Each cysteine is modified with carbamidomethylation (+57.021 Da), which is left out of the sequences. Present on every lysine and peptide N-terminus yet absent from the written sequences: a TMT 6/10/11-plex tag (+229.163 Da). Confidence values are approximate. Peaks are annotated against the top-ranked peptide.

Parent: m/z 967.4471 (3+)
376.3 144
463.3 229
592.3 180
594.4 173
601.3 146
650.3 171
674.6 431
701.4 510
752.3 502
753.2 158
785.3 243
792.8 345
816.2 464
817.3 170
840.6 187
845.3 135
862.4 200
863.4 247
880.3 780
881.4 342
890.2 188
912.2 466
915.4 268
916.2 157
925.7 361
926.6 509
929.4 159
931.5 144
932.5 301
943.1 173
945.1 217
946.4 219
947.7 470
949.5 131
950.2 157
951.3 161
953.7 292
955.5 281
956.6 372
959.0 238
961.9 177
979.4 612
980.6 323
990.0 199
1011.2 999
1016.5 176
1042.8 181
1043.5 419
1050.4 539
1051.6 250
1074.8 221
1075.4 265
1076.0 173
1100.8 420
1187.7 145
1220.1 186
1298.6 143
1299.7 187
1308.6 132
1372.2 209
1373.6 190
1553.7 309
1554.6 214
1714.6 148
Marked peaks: y_1 = 376.3, y_2 = 463.3, y_3 = 592.3, y_4 = 752.3, y_5 = 880.3, y_6 = 979.4, y_7 = 1050.4, y_8 = 1187.7, y_8²⁺ = 594.4, y_13²⁺ = 943.1, y_15²⁺ = 1042.8, y_16²⁺ = 1100.8, b_4 = 701.4, b_5 = 816.2, b_6 = 929.4, b_7 = 1016.5, b_11 = 1553.7, b_13²⁺ = 925.7, b_15²⁺ = 1011.2, b_16²⁺ = 1075.4, y_5-H2O = 862.4, y_5-NH3 = 863.4, y_4 iso1 = 753.2, b_5 iso1 = 817.3, y_5 iso1 = 881.4, b_11 iso1 = 1554.6
Peptide: EINDDLSYQMDCHAVQCESK
ID confidence: 0.99
Alternatives: none in contention
PTMs: only the fixed ones
Formula: C114[13C]8H192N30[15N]2O43S3
Error: +0.1 ppm
Intensity explained: 49%
Protein's organism: Mus musculus
Neutral mass: 2899.319 Da

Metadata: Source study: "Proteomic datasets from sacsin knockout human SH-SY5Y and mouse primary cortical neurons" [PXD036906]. Species: Mus musculus. The study asks how loss of sacsin, the protein mutated in the inherited cerebellar ataxia ARSACS, causes cellular deficits. Sacsin knockout and wild type human SH-SY5Y cells and mouse primary cortical neurons were profiled by proteome, phosphoproteome, kinome and surfaceome analyses. The single run here is a TMT-multiplexed primary neuron proteome search result that combines both genotypes. For digestion, trypsin was used. How were the ions fragmented? By CID. Low-resolution MS/MS; allow 0.5 m/z on fragment masses.